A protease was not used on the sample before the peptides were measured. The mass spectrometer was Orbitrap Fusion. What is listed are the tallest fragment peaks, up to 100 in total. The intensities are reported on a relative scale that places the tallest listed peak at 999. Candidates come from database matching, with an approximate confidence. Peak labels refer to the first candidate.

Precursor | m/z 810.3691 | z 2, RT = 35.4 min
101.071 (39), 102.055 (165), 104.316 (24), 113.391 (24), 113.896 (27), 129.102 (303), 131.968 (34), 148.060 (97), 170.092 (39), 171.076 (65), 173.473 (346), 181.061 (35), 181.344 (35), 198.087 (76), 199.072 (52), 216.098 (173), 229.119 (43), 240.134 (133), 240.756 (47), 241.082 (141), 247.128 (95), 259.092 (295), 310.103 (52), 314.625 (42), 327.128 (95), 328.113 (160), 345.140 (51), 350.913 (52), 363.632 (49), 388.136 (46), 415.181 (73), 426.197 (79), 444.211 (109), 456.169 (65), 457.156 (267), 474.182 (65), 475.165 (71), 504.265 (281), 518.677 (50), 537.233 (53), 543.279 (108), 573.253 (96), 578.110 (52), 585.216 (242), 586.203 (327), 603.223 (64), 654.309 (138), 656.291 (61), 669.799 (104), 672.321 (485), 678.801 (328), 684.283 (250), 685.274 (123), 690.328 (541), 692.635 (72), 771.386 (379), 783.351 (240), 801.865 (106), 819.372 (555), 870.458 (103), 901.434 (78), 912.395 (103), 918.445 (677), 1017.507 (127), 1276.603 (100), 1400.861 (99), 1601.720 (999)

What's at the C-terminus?
E = glutamate.

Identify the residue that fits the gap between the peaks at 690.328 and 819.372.
The residue matching the gap of 129.044 is glutamate (E), residue mass 129.043.

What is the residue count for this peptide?
It contains 14 residues.

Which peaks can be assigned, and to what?
  148.060 y1 +E
  247.128 y2 +V
  504.265 y4 +KE
  690.328 y6 +GE
  819.372 y7 +E
  918.445 y8 +V
  1017.507 y9 +V
  216.098 b2 +QS
  345.140 b3 +E
  474.182 b4 +E
  603.223 b5 +E
  229.119 y2-H2O
  672.321 y6-H2O
  198.087 b2-H2O
  199.072 b2-NH3
  327.128 b3-H2O
  328.113 b3-NH3
  456.169 b4-H2O
  457.156 b4-NH3
  585.216 b5-H2O
  586.203 b5-NH3
  684.283 b6-H2O
  783.351 b7-H2O
  912.395 b8-H2O
  101.071 a1
  241.082 int. EE-H2O
  259.092 int. EE
  388.136 int. EEE
  415.181 int. VEGE
  444.211 int. EGEK
  475.165 int. SEEE
  102.055 Imm-E

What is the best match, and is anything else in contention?
QSEEEVVEGEKEVE
How sure: 99%

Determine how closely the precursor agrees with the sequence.
Expected m/z 810.3678; deviation +1.6 ppm.

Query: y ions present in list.
y1, y2, y4, y6, y7, y8 and y9.

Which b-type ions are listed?
b2, b3, b4 and b5.

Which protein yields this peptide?
BCL2/adenovirus E1B 19 kDa protein-interacting protein 3-like (BNIP3L, O60238), residues 119 to 132.